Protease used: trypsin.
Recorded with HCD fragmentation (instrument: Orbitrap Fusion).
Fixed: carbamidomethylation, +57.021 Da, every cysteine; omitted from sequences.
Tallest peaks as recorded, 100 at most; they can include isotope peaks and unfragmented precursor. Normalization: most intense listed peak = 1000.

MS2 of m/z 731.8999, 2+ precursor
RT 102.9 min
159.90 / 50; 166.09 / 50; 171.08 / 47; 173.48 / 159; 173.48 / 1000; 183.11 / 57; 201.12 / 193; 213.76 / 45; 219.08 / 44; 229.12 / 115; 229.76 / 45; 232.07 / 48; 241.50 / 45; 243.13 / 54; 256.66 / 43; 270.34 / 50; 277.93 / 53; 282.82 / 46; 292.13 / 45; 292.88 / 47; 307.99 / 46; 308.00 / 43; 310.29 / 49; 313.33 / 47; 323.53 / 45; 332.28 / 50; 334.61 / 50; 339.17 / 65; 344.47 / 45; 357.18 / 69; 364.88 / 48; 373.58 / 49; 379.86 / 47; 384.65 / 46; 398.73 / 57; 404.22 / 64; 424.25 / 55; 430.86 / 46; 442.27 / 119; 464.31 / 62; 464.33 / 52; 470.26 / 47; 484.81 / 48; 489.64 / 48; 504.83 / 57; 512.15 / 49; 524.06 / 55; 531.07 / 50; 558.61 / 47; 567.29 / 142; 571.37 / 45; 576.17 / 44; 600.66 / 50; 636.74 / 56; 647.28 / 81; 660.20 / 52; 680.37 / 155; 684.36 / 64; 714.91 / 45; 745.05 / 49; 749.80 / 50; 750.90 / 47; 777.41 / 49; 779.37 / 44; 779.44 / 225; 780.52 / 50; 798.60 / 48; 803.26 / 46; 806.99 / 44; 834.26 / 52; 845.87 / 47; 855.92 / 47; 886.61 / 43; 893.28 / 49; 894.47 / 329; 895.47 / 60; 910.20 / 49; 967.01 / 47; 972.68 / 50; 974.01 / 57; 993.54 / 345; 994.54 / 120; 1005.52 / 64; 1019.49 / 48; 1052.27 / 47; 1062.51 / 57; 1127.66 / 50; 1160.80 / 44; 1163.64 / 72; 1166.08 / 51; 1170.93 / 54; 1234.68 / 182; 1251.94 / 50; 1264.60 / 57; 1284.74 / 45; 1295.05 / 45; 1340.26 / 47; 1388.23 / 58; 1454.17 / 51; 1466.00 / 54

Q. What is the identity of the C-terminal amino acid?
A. Residue: arginine (R).

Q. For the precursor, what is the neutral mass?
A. The m/z less the proton mass (1.00728), all multiplied by 2, is 1461.785 Da.

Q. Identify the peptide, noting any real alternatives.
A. EVAGLVDVLYQTR (confidence 0.99)

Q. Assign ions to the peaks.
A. 404.22 y3, 567.29 y4, 680.37 y5, 779.44 y6, 894.47 y7, 993.54 y8, 1163.64 y10, 1234.68 y11, 229.12 b2, 357.18 b4, 470.26 b5, 684.36 b7, 339.17 b4-H2O, 201.12 a2, 442.27 a5, 895.47 y7 isotope, 994.54 y8 isotope

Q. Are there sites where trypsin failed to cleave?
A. Count: 0.